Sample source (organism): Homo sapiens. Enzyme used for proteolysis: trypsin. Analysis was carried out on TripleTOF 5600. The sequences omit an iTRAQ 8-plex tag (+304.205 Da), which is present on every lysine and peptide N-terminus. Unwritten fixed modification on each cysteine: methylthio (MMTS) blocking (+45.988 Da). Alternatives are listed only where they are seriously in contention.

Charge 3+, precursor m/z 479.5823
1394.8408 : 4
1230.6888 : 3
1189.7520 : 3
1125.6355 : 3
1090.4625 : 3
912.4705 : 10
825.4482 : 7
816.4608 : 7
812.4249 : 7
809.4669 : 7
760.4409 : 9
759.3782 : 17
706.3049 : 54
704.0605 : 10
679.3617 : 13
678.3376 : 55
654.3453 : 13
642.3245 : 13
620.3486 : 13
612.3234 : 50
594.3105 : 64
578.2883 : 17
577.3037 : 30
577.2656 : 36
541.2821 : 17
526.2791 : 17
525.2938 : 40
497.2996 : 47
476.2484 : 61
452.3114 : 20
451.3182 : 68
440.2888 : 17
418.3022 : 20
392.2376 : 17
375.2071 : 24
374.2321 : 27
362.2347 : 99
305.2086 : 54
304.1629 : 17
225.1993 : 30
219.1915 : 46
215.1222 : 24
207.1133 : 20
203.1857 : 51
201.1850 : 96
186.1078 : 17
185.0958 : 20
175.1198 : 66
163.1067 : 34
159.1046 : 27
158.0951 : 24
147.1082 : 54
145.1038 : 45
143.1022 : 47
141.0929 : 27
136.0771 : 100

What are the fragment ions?
175.1198 = y1, 304.1629 = y2, 476.2484 = y4, 577.3037 = y5, 678.3376 = y6, 362.2347 = b1, 525.2938 = b2, 612.3234 = b3, 158.0951 = y1-NH3, 594.3105 = b3-H2O, 497.2996 = a2, 136.0771 = imm Y

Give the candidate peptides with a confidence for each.
GYSFTTTAER
Probability correct: 0.99

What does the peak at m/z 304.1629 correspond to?
Peak m/z 304.1629 -> y2: the last 2 residues (ER), charge 1+.

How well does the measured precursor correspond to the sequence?
The deviation from the calculated m/z of 479.5823 is 0.0 ppm.

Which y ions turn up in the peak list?
y1, y2, y4, y5 and y6.

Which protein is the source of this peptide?
Actin, cytoplasmic 2 (ACTG1, P63261), residues 197 to 206; it is shared, with other genes numbering 1.